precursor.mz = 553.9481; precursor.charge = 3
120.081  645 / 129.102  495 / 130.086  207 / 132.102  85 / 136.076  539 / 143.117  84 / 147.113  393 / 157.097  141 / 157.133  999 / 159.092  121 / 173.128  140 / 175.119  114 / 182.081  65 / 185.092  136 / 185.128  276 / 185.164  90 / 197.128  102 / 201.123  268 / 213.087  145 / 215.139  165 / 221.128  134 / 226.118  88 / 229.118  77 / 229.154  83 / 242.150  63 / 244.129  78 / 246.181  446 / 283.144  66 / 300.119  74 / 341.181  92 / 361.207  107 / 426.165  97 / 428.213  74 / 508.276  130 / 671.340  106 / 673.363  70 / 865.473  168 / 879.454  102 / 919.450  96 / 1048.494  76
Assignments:
| m/z | ion |
|---|---|
| 120.081 | imm. F |
| 129.102 | y1-H2O |
| 130.086 | y1-NH3 |
| 136.076 | imm. Y |
| 147.113 | y1 |
| 157.097 | int. SP-CO |
| 157.133 | a2 |
| 173.128 | int. IS-CO |
| 185.092 | int. SP |
| 185.128 | b2 |
| 201.123 | int. IS |
| 213.087 | int. PD |
| 229.154 | y2-NH3 |
| 244.129 | int. DK |
| 246.181 | y2 |
| 300.119 | int. SPD |
| 341.181 | int. PDK |
| 361.207 | y3 |
| 426.165 | int. YFD |
| 428.213 | int. SPDK |
| 508.276 | y4 |
| 671.340 | y5 |
| 919.450 | y7 |
| 1048.494 | y8 |
Sequence: AISPDKETFYFDVK
How sure: 99%
PTMs: none
Elemental formula: C78H114N16O24
Theoretical neutral mass: 1658.8192 Da
Precursor error: +2.0 ppm
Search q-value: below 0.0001
Precursor neutral mass: 1658.822 Da
Order not fixed by the main ion series: A1-I2, S3-K6, T8-F9

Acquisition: Material from Danio rerio was analysed. Sample conditions: material: whole larvae; time: 6 days post fertilization. The peptides result from digestion with trypsin. Run on Q Exactive.